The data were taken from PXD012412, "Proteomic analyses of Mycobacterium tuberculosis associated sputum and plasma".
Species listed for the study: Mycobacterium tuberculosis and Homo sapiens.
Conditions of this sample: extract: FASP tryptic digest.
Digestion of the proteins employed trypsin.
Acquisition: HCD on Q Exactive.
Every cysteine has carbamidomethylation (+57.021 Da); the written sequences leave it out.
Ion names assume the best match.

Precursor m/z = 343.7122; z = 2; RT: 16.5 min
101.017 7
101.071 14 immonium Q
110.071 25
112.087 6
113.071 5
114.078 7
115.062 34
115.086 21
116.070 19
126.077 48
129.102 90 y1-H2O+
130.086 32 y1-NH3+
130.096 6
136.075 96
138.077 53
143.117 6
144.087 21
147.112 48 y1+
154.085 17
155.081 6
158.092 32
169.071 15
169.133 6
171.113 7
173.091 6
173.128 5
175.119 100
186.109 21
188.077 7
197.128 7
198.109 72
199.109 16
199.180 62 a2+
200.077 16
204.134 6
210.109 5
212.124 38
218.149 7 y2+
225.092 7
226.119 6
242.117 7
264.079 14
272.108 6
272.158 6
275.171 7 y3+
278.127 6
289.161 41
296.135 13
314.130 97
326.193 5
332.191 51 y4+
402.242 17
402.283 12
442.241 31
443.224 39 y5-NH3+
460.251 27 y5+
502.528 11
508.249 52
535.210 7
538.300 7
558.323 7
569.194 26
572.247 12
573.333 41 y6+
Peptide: ILQGGAK
Posterior probability: 0.99
Modified residues: none; Mass error: -3.5 ppm; Explained intensity: 27%; Backbone bonds with an ion: 6 of 6; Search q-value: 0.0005; Species: Homo sapiens; Observed mass: 685.410 Da